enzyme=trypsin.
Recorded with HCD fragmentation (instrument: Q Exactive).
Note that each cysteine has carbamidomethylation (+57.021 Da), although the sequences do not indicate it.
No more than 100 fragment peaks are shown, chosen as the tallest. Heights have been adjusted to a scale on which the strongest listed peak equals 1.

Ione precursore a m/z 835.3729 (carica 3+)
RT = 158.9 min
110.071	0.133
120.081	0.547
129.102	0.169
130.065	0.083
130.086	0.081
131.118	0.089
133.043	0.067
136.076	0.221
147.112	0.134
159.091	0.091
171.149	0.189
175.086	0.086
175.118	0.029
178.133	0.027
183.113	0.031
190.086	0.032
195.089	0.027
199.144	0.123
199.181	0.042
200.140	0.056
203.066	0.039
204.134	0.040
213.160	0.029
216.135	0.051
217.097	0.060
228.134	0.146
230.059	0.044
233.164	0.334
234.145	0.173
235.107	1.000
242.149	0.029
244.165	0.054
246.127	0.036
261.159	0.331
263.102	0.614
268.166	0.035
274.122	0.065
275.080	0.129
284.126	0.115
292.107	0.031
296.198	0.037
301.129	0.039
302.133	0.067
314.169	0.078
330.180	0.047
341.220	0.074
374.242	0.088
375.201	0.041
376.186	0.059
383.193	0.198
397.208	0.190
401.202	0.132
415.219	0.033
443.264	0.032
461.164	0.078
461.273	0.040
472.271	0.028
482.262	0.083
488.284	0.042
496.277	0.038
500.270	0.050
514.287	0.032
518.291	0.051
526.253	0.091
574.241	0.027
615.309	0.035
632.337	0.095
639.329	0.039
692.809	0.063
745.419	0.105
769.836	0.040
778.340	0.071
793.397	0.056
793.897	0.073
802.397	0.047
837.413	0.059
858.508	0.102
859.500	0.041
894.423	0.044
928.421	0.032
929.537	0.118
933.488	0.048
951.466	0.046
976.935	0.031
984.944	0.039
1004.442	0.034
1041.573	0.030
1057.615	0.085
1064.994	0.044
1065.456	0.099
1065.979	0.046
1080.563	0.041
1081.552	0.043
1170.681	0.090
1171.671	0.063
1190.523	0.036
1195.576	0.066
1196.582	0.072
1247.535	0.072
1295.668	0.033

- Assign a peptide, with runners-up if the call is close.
  DFICNWLGNHGWSDYLEYSK (firm, 99%)

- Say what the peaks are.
  110.071 [immonium H] | 120.081 [immonium F] | 129.102 [y1-H2O] | 130.086 [y1-NH3] | 133.043 [immonium C(cam)] | 136.076 [immonium Y] | 147.112 [y1] | 159.091 [immonium W] | 195.089 [internal HG] | 203.066 [internal SD] | 216.135 [y2-H2O] | 233.164 [internal FI-CO] | 234.145 [y2] | 235.107 [a2] | 246.127 [internal IC-CO] | 261.159 [internal FI] | 263.102 [b2] | 274.122 [internal IC] | 275.080 [internal CN] | 301.129 [internal NW] | 376.186 [b3] | 397.208 [y3] | 526.253 [y4] | 574.241 [internal ICNW] | 639.329 [y5] | 692.809 [y11++] | 769.836 [y13-NH3++] | 778.340 [y13++] | 802.397 [y6] | 984.944 [y16++] | 1004.442 [y8] | 1190.523 [y9] | 1247.535 [y10]

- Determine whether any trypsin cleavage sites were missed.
  No missed sites.

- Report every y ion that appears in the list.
  y1, y2, y3, y4, y5, y6, y8, y9, y10, y11, y13 and y16.

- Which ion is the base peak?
  The ion a2 accounts for m/z 235.107: the first 2 residues (DF), charge 1+, minus CO.